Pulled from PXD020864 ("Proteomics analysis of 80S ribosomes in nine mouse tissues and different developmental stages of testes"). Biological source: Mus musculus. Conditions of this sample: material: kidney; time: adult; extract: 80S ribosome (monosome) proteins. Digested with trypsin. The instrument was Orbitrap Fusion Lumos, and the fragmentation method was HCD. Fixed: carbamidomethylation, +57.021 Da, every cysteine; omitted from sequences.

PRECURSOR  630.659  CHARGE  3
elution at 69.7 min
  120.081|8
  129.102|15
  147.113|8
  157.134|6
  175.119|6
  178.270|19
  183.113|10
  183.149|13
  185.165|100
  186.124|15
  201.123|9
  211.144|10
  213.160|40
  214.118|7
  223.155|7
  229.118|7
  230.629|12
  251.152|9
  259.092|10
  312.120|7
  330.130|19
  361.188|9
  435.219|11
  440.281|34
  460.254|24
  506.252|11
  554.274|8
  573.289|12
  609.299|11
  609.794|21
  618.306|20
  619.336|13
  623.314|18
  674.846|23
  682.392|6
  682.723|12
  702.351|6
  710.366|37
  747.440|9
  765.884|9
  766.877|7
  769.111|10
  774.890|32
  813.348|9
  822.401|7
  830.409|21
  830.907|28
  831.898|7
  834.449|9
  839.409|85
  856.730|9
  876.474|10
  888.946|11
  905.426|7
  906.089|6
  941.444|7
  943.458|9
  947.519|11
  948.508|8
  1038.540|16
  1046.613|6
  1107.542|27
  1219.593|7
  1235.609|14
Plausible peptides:
1) LVEEAIQCAEKIASNSK (confident)
Elemental formula: C79H136N22O29S; Monoisotopic mass: 1888.9564 Da; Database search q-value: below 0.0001; Protein: Enoyl-CoA hydratase, mitochondrial (Echs1, Q8BH95); Residues: 218-234; Taxon: Mus musculus; Order taken from the database: S14-S16
Marked peaks: {"129.102": "y1-H2O", "147.113": "y1", "185.165": "a2", "201.123": "internal-VE-CO", "213.160": "b2", "229.118": "internal-VE", "259.092": "internal-EE", "312.120": "internal-EEA-H2O", "330.130": "internal-EEA", "435.219": "y4", "506.252": "y5", "554.274": "y10++", "609.299": "y11-H2O++", "609.794": "y11-NH3++", "618.306": "y11++", "619.336": "y6", "674.846": "y12++", "710.366": "y13++", "747.440": "y7", "765.884": "y14-H2O++", "774.890": "y14++", "830.409": "y15-H2O++", "830.907": "y15-NH3++", "839.409": "y15++", "876.474": "y8", "888.946": "y16++", "943.458": "b8", "947.519": "y9", "1107.542": "y10", "1235.609": "y11"}